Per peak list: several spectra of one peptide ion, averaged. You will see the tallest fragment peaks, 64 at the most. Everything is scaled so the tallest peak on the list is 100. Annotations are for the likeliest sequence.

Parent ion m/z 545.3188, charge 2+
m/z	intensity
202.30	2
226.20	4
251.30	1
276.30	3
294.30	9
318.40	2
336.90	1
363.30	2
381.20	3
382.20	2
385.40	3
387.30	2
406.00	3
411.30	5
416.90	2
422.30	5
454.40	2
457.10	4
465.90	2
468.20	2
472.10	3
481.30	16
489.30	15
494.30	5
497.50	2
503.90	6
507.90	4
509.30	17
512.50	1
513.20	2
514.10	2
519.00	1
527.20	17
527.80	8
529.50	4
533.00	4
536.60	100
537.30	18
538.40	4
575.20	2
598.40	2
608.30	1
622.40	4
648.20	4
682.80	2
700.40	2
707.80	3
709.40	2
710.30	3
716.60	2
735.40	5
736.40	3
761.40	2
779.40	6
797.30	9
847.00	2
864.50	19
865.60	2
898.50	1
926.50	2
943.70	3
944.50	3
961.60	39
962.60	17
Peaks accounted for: 226.20 b2; 276.30 y2-18; 294.30 y2; 363.30 y3-18; 381.20 y3; 468.20 b4; 481.30 y8^2; 494.30 y4; 536.60 parent-18^2; 537.30 parent-17^2; 622.40 y5; 709.40 b6; 735.40 y6; 736.40 y6 M+1; 779.40 b7-17; 864.50 y7; 865.60 y7 M+1; 926.50 b8-17; 961.60 y8; 962.60 y8 M+1
Proposed peptide: KPELQLSFK, 99%
Mods: none
Chemical formula: C51H84N12O14
Theoretical neutral mass: 1088.6230 Da
Taxon: Schizosaccharomyces pombe

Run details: Species of origin: Schizosaccharomyces pombe. These are CID spectra. Low-resolution MS/MS; allow 0.5 m/z on fragment masses.